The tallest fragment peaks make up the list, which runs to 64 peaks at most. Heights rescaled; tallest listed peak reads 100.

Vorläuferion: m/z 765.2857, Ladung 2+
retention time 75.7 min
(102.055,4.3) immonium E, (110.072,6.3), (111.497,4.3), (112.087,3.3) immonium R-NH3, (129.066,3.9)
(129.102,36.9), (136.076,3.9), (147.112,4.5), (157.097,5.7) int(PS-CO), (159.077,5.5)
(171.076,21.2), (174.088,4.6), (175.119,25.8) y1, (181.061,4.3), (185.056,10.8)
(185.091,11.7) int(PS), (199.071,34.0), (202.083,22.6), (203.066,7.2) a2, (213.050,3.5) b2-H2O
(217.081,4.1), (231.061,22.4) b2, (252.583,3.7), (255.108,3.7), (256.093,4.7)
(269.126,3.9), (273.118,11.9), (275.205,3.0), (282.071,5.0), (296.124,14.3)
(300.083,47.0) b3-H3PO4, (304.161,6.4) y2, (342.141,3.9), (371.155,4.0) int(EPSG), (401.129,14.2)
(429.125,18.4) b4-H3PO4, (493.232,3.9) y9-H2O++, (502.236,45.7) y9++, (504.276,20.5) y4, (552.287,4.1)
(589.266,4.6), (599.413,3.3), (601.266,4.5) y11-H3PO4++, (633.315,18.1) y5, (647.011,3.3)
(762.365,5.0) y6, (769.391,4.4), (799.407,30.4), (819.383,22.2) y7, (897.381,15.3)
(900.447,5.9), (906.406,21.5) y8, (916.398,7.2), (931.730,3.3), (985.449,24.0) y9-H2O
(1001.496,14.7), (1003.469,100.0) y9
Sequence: DDS[Phospho]EPSGEETVER
Reliability: very strong
Calculated monoisotopic mass: 1528.5566 Da; Precursor mass error: +0.1 ppm; Bonds covered: 9 of 12; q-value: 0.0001; Protein match: Inositol 1,4,5-triphosphate receptor associated 2 (IRAG2, Q12912); Position in protein: 442-454; Organism: Homo sapiens; Neutral mass: 1528.557 Da; Order not shown by the fragments: S3-E4, T10-V11

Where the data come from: Source species: Homo sapiens. Experimental condition: health: multiple myeloma; strain: AMO-1; extract: phosphopeptide enrichment (Fe3+-IMAC). The peptides come from proteins digested with trypsin. Fragment spectra were generated by HCD and measured on Q Exactive Plus.